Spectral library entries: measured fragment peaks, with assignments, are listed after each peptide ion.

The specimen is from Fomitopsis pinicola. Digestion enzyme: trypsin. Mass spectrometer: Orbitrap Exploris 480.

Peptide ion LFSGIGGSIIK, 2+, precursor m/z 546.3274
<peaks>
120.081 : 823 immonium F;
129.102 : 135 y1-H2O;
130.087 : 75 y1-NH3;
136.076 : 88;
143.118 : 55 int. GI-CO;
147.113 : 171 y1;
155.046 : 87;
157.134 : 46;
165.351 : 42;
166.427 : 42;
171.114 : 53 int. GI;
172.072 : 81;
175.119 : 81;
200.140 : 86;
226.550 : 1000;
233.165 : 735 a2;
261.158 : 299 b2;
315.165 : 55 int. SGIG;
373.292 : 42;
403.232 : 78;
516.314 : 77;
517.339 : 61 y5;
554.293 : 82;
574.358 : 198 y6;
575.351 : 61;
663.385 : 63;
744.460 : 128 y8;
779.371 : 65;
813.485 : 59 y9-H2O;
831.494 : 730 y9;
978.560 : 138 y10
</peaks>
Confidence: 99%